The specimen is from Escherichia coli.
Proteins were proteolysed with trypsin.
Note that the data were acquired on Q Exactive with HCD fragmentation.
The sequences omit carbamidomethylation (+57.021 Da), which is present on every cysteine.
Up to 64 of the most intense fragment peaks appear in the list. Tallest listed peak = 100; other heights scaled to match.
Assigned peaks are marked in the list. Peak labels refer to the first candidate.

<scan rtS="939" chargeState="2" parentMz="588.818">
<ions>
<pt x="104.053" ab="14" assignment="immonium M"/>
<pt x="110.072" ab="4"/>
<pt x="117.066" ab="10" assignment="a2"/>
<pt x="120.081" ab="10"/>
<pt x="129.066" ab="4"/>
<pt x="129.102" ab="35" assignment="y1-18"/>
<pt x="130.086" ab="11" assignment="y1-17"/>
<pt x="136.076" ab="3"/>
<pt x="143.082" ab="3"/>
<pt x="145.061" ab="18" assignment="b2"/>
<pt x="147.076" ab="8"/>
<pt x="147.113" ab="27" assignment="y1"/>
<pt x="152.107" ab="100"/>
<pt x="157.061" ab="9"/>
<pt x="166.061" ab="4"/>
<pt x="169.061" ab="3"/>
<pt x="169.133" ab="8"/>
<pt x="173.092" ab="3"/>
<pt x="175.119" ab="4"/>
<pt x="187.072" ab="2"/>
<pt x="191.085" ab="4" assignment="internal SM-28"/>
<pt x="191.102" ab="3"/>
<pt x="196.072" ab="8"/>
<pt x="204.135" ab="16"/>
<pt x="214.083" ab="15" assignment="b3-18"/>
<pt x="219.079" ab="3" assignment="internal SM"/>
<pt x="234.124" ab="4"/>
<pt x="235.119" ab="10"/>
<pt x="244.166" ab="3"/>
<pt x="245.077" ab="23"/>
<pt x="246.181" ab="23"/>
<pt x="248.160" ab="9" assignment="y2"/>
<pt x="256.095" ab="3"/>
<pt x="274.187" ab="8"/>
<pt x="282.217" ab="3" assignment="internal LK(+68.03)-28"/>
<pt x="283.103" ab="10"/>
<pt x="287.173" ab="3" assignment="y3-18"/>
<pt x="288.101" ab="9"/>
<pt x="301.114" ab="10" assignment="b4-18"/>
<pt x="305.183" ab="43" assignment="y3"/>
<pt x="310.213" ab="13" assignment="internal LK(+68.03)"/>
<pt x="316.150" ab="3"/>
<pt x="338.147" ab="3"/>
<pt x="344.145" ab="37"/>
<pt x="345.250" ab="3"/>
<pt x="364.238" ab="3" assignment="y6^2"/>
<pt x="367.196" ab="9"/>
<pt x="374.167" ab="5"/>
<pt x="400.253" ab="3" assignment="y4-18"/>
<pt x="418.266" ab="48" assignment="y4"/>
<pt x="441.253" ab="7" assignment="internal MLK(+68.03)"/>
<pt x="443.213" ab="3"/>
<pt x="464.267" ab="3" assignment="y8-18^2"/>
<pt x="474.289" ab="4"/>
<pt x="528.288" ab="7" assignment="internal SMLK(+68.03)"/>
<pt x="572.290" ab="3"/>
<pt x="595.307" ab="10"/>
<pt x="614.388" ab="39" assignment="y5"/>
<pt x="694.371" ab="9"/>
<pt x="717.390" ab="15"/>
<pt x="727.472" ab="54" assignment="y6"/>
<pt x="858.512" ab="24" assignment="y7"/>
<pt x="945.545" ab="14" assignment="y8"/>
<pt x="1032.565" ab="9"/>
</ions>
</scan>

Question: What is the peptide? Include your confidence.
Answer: GSSSMLK(+68.03)IGTK [99%]

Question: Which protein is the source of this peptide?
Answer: Protein YjdM (yjdM, P0AFJ3), residues 68 to 78.

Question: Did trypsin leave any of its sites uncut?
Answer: No missed sites.

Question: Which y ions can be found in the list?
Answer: y1, y2, y3, y4, y5, y6, y7 and y8.